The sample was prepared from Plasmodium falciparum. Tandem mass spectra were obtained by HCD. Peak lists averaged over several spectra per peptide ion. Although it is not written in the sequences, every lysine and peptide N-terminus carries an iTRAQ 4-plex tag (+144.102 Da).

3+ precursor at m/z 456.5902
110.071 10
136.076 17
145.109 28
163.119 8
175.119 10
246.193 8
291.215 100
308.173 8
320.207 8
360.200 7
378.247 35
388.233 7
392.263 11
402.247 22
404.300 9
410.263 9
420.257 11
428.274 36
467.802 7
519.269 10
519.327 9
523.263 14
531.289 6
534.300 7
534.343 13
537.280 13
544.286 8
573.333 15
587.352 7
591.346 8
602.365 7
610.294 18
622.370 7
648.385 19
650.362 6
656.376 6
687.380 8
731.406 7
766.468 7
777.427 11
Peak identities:
mz,ion
291.215,y1+
428.274,y2+
308.173,b1+
534.343,b3+
648.385,b4+
777.427,b5+
410.263,y2-H2O+
573.333,y3-H2O+
110.071,H immonium
136.076,Y immonium
145.109,whole tag
Peptide call: YILNEYHK (confidence 99%)
Share of listed intensity explained: 48%
Cleavages seen: 6 of 7